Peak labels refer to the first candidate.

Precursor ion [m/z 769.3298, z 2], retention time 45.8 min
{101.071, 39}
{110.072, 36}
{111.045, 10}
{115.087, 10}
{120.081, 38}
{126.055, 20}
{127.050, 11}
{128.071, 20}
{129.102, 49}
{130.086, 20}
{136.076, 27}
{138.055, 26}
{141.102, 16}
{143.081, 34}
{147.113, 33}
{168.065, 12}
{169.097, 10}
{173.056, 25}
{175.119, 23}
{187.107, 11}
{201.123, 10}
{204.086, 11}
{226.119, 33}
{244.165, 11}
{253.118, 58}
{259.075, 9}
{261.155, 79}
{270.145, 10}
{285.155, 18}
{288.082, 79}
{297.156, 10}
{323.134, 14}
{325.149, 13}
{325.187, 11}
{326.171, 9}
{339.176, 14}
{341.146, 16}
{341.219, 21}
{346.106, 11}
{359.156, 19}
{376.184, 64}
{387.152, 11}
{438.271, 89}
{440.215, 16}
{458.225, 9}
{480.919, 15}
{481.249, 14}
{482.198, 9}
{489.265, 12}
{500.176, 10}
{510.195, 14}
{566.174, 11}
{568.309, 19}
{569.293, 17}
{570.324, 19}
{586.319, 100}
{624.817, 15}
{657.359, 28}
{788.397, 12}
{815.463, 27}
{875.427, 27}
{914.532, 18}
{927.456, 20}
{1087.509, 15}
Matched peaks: 147.113 y(1), 261.155 y(2), 376.184 y(3), 489.265 y(4), 586.319 y(5), 657.359 y(6), 788.397 y(7), 875.427 y(8), 173.056 b(2), 288.082 b(3), 387.152 b(4), 129.102 y(1)-H2O, 130.086 y(1)-NH3, 359.156 y(3)-NH3, 569.293 y(5)-NH3, 1087.509 y(10)-CH4SO, 326.171 internal-PLN(deam), 440.215 internal-PLN(deam)N
Best candidate: GDDVEM(ox)SMAPLN(deam)NK, fairly confident; or GDDVEM(ox)SMAPLNN(deam)K, doubtful
Modified residues: oxidation on M6 and deamidation on N12
Monoisotopic mass: 1536.6436 Da
Mass error: +0.9 ppm
Intensity explained: 40%
Measured neutral mass: 1536.645 Da
Order taken from the database: G1-D2, E5-M6

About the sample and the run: Sample species: Drosophila melanogaster. Digest: trypsin. Mass spectrometer: Q Exactive. Fragmentation method: HCD.